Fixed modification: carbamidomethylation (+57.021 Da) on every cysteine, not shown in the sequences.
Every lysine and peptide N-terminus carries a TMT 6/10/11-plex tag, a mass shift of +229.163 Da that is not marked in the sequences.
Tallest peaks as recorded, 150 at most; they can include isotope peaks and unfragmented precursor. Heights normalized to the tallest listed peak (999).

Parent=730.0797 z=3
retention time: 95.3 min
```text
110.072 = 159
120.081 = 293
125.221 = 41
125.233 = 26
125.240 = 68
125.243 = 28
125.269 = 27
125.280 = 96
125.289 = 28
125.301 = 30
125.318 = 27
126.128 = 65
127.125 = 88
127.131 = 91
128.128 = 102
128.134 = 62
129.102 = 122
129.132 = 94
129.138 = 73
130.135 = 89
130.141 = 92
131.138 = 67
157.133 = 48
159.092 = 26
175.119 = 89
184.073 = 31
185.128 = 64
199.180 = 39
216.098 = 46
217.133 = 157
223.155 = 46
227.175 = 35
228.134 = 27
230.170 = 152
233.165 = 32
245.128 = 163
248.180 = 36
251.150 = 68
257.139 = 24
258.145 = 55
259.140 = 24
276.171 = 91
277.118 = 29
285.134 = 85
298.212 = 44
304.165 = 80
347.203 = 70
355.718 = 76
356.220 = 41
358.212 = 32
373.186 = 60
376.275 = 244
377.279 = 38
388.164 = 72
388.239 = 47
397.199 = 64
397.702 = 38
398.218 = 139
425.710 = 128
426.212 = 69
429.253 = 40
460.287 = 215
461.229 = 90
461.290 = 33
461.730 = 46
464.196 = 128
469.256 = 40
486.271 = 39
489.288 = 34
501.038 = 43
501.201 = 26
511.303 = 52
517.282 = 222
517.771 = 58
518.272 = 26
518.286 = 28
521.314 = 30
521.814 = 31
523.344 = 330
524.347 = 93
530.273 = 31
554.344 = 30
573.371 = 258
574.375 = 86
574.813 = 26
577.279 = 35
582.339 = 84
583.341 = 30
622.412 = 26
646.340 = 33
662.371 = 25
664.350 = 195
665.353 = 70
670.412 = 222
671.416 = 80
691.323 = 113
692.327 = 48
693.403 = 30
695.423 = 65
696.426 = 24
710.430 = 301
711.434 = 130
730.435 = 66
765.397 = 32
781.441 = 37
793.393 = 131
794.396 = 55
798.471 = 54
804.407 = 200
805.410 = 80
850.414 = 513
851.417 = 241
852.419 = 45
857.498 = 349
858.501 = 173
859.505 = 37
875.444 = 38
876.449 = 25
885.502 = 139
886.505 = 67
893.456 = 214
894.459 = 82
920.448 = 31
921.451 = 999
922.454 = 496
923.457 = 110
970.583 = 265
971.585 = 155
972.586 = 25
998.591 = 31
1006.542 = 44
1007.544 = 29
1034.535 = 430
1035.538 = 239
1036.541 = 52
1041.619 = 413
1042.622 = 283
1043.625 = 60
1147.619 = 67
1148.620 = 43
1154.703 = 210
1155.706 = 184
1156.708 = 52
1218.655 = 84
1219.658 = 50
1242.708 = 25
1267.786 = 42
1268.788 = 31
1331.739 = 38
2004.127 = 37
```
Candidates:
1. GTEFEGAIIALFHLLATR	99%
Modified residues: only the fixed ones | Precursor error: -3.7 ppm | Explained intensity: 70% | Neutral mass: 2187.217 Da | Residues whose order the peaks leave open: G1-T2, A16-T17
Ion assignments: 921.451 b7, 850.414 b6, 922.454 b7 M+1, 1034.535 b8, 1041.619 y9, 857.498 y7, 710.430 y6, 120.081 imm F, 1042.622 y9 M+1, 970.583 y8, 573.371 y5, 851.417 b6 M+1, 1035.538 b8 M+1, 517.282 b3, 460.287 y4, 893.456 a7, 1154.703 y10, 664.350 b4, 1155.706 y10 M+1, 858.501 y7 M+1, 110.072 imm H, 971.585 y8 M+1, 230.170 cleaved tag, 398.218 int. LFH, 793.393 b5, 711.434 y6 M+1, 923.457 b7 M+2, 128.128 reporter, 129.132 reporter, 130.141 reporter, 127.131 reporter, 130.135 reporter, 175.119 y1, 127.125 reporter, 574.375 y5 M+1, 285.134 int. FH, 1218.655 b10, 894.459 a7 M+1, 355.718 y6++, 129.138 reporter, 665.353 b4 M+1, 347.203 y3, 251.150 int. HL, 1147.619 b9, 131.138 reporter, 126.128 reporter, 185.128 int. AI, 128.134 reporter, 1043.625 y9 M+2, 794.396 b5 M+1, 511.303 int. LFHL, 1036.541 b8 M+2, 1156.708 y10 M+2, 1219.658 b10 M+1, 157.133 int. AI-CO, 388.239 b2, 223.155 int. HL-CO, 852.419 b6 M+2, 298.212 int. AII, 1006.542 a8, 1148.620 b9 M+1, 1267.786 y11, 356.220 y6++ M+1, 469.256 int. ALFH, 429.253 y7++, 199.180 int. II-CO, 1331.739 b11, 859.505 y7 M+2, 227.175 int. II, 489.288 a3, 461.290 y4 M+1, 646.340 b4-H2O, 765.397 a5, 521.814 y9++ M+1, 1268.788 y11 M+1, 693.403 y6-NH3, 521.314 y9++, 277.118 int. EF, 1007.544 a8 M+1, 518.286 b3 M+1, 972.586 y8 M+2, 259.140 y2-NH3, 257.139 int. FH-CO

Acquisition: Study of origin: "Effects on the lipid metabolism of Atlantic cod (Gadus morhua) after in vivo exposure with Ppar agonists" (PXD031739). Organism of origin: Gadus morhua. Sample conditions: material: liver. The protease used was trypsin. Fragmentation: HCD; instrument: Q Exactive.